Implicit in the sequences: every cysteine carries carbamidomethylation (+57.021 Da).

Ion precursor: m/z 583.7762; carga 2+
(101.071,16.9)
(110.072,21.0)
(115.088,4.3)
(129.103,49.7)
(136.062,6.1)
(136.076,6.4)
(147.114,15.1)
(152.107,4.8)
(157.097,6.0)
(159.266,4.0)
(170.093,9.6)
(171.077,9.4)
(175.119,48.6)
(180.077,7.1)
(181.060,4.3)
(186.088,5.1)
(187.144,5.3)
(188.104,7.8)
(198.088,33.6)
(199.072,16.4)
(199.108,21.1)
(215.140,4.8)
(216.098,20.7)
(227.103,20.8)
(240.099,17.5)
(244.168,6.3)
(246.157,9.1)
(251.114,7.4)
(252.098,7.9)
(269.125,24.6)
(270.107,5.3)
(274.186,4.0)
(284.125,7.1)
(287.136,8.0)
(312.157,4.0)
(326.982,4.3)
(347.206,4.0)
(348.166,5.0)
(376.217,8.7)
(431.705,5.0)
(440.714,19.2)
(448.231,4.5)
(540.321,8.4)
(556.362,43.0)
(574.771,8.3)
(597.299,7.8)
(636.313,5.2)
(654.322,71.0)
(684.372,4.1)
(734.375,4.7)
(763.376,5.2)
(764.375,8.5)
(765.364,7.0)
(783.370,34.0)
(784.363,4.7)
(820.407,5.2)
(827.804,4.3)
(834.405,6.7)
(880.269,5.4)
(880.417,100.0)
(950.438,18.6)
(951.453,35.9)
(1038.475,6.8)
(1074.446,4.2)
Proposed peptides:
* QSAPEGSYTAR, 99%
Mods: none | Formula: C48H75N15O19 | Monoisotopic mass: 1165.5364 Da | Error: +1.3 ppm | Matched intensity: 60% | Bond coverage: 9 of 10 | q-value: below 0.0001 | From protein: Histidine biosynthesis trifunctional protein (his-3, P07685) | Position in protein: 312-322 | Observed mass: 1165.538 Da | Stretches of unproven order: S7-Y8
Peak labels:
(101.071,16.9) [a1]
(110.072,21.0) [unassigned]
(115.088,4.3) [unassigned]
(129.103,49.7) [unassigned]
(136.062,6.1) [unassigned]
(136.076,6.4) [Imm-Y]
(147.114,15.1) [unassigned]
(152.107,4.8) [unassigned]
(157.097,6.0) [unassigned]
(159.266,4.0) [unassigned]
(170.093,9.6) [unassigned]
(171.077,9.4) [unassigned]
(175.119,48.6) [y1]
(180.077,7.1) [unassigned]
(181.060,4.3) [unassigned]
(186.088,5.1) [unassigned]
(187.144,5.3) [unassigned]
(188.104,7.8) [a2]
(198.088,33.6) [b2-H2O]
(199.072,16.4) [b2-NH3]
(199.108,21.1) [int. PE-CO]
(215.140,4.8) [unassigned]
(216.098,20.7) [b2]
(227.103,20.8) [int. PE]
(240.099,17.5) [unassigned]
(244.168,6.3) [unassigned]
(246.157,9.1) [y2]
(251.114,7.4) [unassigned]
(252.098,7.9) [unassigned]
(269.125,24.6) [b3-H2O]
(270.107,5.3) [b3-NH3]
(274.186,4.0) [unassigned]
(284.125,7.1) [int. PEG]
(287.136,8.0) [b3]
(312.157,4.0) [unassigned]
(326.982,4.3) [unassigned]
(347.206,4.0) [y3]
(348.166,5.0) [unassigned]
(376.217,8.7) [unassigned]
(431.705,5.0) [y8-H2O++]
(440.714,19.2) [y8++]
(448.231,4.5) [unassigned]
(540.321,8.4) [unassigned]
(556.362,43.0) [unassigned]
(574.771,8.3) [precursor-H2O++]
(597.299,7.8) [y5]
(636.313,5.2) [y6-H2O]
(654.322,71.0) [y6]
(684.372,4.1) [unassigned]
(734.375,4.7) [unassigned]
(763.376,5.2) [unassigned]
(764.375,8.5) [unassigned]
(765.364,7.0) [unassigned]
(783.370,34.0) [y7]
(784.363,4.7) [unassigned]
(820.407,5.2) [unassigned]
(827.804,4.3) [unassigned]
(834.405,6.7) [unassigned]
(880.269,5.4) [unassigned]
(880.417,100.0) [y8]
(950.438,18.6) [unassigned]
(951.453,35.9) [y9]
(1038.475,6.8) [y10]
(1074.446,4.2) [unassigned]

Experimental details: The sample was prepared from Neurospora crassa. Experimental condition: strain: FGSC 2489; genotype: wild type; medium: Vogel's salts, pre-grown on 2% sucrose; treatment: D-xylose; dose: 2 mM; time: 2 minute. Digestion: trypsin. Mass spectrometer: Q Exactive.